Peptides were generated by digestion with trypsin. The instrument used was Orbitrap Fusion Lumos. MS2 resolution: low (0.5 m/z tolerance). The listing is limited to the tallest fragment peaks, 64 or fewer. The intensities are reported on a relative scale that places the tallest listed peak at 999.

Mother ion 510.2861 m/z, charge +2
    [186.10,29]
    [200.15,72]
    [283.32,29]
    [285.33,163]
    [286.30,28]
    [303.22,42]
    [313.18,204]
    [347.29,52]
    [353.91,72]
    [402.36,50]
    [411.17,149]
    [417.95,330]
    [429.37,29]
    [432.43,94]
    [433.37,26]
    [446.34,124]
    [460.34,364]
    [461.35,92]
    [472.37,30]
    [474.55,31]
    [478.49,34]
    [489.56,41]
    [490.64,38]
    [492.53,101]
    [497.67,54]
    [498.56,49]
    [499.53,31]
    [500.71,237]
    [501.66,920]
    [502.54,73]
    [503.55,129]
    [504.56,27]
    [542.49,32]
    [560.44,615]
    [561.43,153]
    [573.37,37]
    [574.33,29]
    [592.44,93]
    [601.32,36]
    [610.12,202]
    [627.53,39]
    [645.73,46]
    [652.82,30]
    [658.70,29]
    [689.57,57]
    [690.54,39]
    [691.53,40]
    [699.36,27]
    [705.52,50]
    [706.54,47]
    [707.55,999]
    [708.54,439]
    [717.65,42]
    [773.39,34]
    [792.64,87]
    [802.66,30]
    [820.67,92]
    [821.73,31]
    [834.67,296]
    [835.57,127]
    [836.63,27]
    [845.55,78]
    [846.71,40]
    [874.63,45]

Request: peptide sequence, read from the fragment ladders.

Precursor m/z 510.2861 at 2+ works out to 1018.558 Da neutral mass.

y ions in order from the C-terminus, measured from water plus a proton (19.018):
y2 303.22: +284.20 = perhaps F + H, or H + M(+15.99), or K/Q + R (order unknown)
y3 402.36: +99.14 = V
y4 503.55: +101.19 = T
y5 560.44: +56.89 = G
y6 707.55: +147.11 = F
y7 820.67: +113.12 = L/I
The last y ion falls 198.89 short of MH+, which corresponds to perhaps A + K/Q (order unknown)

We read the b series from the N-terminus, starting from a proton (1.007):
b? 200.15: +199.14 = perhaps A + K/Q (order unknown)
b? 313.18: +113.03 = L/I
b? 460.34: +147.16 = F
b? 717.65: +257.31 = perhaps A + W, or E + K/Q, or R + T (order unknown)
b? 845.55: +127.90 = K/Q
Final b -> MH+ less water: 156.00 = R

That gives [199.14]LFGTV(K/Q)R; these steps do not settle the rest. Leu and Ile weigh the same, so both are written L.

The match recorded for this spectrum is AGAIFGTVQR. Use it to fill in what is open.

199.14: AGA, 199.096 by calculation
Whole peptide: calculated 1018.556 Da, measured 1018.558.

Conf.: high
Assignments: y2 +QR = 303.22, y3 +V = 402.36, y4 +T = 503.55, y5 +G = 560.44, y6 +F = 707.55, y7 +I = 820.67, y7^2 = 411.17, y8^2 +A = 446.34, b3 +AGA = 200.15, b4 +I = 313.18, b5 +F = 460.34, b8 +GTV = 717.65, b9 +Q = 845.55, y5-H2O = 542.49, y7-H2O = 802.66, y8-NH3 = 874.63, a5 = 432.43, a4 or y2-H2O = 285.33, prec-H2O^2 = 501.66, b5 iso1 = 461.35, y4 iso1 = 504.56, y5 iso1 = 561.43, y6 iso1 = 708.54, y7 iso1 = 821.73, b9 iso1 = 846.71